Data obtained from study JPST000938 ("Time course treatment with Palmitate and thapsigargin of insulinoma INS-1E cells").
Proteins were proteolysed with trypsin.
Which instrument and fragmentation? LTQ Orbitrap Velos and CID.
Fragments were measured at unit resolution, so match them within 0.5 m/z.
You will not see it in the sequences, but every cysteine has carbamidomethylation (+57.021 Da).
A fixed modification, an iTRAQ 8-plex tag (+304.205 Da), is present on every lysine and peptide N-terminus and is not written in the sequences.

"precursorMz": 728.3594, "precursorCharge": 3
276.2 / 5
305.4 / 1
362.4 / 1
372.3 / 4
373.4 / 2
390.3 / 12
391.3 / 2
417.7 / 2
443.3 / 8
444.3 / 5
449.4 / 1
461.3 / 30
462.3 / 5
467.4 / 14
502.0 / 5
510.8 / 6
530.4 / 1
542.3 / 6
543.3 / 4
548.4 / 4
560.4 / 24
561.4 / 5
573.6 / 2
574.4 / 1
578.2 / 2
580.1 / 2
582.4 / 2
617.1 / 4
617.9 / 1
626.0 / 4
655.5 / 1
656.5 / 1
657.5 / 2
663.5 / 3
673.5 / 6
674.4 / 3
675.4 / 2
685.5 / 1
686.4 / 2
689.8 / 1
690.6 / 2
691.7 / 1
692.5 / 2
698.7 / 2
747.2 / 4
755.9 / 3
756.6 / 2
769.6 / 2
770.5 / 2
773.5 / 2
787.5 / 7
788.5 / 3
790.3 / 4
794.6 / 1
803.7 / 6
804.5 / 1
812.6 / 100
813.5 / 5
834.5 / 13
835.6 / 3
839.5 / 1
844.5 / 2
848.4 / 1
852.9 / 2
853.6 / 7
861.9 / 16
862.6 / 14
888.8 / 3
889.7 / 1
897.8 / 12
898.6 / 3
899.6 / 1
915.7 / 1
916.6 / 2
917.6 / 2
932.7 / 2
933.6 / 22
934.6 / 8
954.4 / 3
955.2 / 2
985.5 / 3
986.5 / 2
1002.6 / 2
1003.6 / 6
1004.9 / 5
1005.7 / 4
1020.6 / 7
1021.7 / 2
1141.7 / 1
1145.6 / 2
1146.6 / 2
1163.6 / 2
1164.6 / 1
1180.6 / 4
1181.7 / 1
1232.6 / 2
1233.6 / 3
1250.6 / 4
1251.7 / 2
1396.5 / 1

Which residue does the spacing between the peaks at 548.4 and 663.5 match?
The difference is 115.1, which corresponds to aspartate (D), residue mass 115.0.

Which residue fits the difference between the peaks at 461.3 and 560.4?
Difference 99.1, in line with valine (V) (residue mass 99.1).

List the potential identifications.
GSVDGNVSCSENLVANTR (0.99)

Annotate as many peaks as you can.
276.2 is y2, 372.3 is y3-H2O, 390.3 is y3, 391.3 is y3 13C, 443.3 is y4-H2O, 461.3 is y4, 462.3 is y4 13C, 467.4 is b7(2+), 548.4 is b3, 560.4 is y5, 561.4 is y5 13C, 663.5 is b4, 673.5 is y6, 674.4 is y6 13C, 692.5 is a5, 755.9 is b12(2+), 769.6 is y7-H2O, 770.5 is y7-NH3, 787.5 is y7, 788.5 is y7 13C, 812.6 is b13(2+), 834.5 is b6, 835.6 is b6 13C, 861.9 is b14(2+), 897.8 is b15(2+), 933.6 is b7, 934.6 is b7 13C, 1002.6 is b8-H2O, 1020.6 is b8, 1021.7 is b8 13C, 1163.6 is y10, 1164.6 is y10 13C, 1180.6 is b9, 1181.7 is b9 13C